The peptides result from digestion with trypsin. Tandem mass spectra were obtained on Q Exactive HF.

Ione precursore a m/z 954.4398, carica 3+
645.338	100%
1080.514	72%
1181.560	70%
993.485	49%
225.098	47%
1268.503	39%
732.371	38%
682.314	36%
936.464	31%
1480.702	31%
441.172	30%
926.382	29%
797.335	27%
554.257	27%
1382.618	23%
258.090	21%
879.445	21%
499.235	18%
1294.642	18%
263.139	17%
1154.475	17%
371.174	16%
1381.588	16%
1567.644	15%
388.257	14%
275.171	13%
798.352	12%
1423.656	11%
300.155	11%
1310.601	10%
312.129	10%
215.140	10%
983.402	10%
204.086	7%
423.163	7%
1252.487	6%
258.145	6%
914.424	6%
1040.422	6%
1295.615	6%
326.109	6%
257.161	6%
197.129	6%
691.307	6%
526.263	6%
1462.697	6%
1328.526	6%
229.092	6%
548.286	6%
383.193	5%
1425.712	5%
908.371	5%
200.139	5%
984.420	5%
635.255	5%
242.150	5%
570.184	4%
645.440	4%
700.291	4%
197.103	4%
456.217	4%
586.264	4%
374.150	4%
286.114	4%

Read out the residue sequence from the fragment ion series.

In neutral form, the 3+ precursor at m/z 954.4398 has a mass of 2860.298 Da.

From a start of water plus a proton (19.018), the y ions read from the C-terminal end:
y2 275.171: +256.153 = a gap (could be K + Q, in either order)
y3 388.257: +113.086 = L/I
y4 548.286: +160.029 = C(+57.02)
y5 645.338: +97.052 = P
y6 732.371: +87.033 = S
y7 879.445: +147.074 = F
y8 936.464: +57.019 = G
y9 993.485: +57.021 = G
y10 1080.514: +87.029 = S
y11 1181.560: +101.046 = T
y12 1294.642: +113.082 = L/I
y ion 1480.702: +186.060 = a gap (could be W, or A + D, or E + G, in either order)
What remains between the final y ion and the whole peptide (MH+)? 1380.60 = an unassigned stretch

b series, read from the N-terminus, beginning at a proton (1.007):
b2 225.098: +224.091 = a gap (could be H + S, in either order)
b3 312.129: +87.031 = S
b4 441.172: +129.043 = E
b5 554.257: +113.085 = L/I
b6 682.314: +128.057 = Q
b7 797.335: +115.021 = D
b8 926.382: +129.047 = E
b9 983.402: +57.020 = G
b10 1040.422: +57.020 = G
b11 1154.475: +114.053 = N
b12 1268.503: +114.028 = N
b13 1381.588: +113.085 = L/I
b15 1567.644: +186.056 = a gap (could be A + D, or E + G, in either order)

The steps fix (224.091 Da)SELQDEGGNNL(186.056 Da)LTSGGFSPC[+57.0215]L(256.153 Da), where a mass stands for residues that they leave open. Mass does not tell L from I, so L stands for either.

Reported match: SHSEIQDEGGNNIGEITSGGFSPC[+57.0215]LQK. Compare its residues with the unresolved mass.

- SH: calculated 224.091, observed 224.091
- GE: calculated 186.064, observed 186.056
- QK: calculated 256.154, observed 256.153
The whole peptide comes to 2860.293 Da, against 2860.298 measured.

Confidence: 0.99
Fragment annotation: y2+ (275.171) | y3+ (388.257) | y4+ (548.286) | y5+ (645.338) | y6+ (732.371) | y7+ (879.445) | y8+ (936.464) | y9+ (993.485) | y10+ (1080.514) | y11+ (1181.560) | y12+ (1294.642) | y14+ (1480.702) | b2+ (225.098) | b3+ (312.129) | b4+ (441.172) | b5+ (554.257) | b6+ (682.314) | b7+ (797.335) | b8+ (926.382) | b9+ (983.402) | b10+ (1040.422) | b11+ (1154.475) | b12+ (1268.503) | b13+ (1381.588) | b13++ (691.307) | b15+ (1567.644) | y2-H2O+ (257.161) | y2-NH3+ (258.145) | y14-H2O+ (1462.697) | y25-NH3++ (1310.601) | b4-H2O+ (423.163) | b8-H2O+ (908.371) | a2+ (197.103) | a5+ (526.263) | IT-H2O internal (197.129) | IT internal (215.140) | NN internal (229.092) | IQ internal (242.150) | PC[+57.0215] internal (258.090) | GNN internal (286.114) | IGE internal (300.155) | PC[+57.0215]L internal (371.174) | PC[+57.0215]LQ internal (499.235)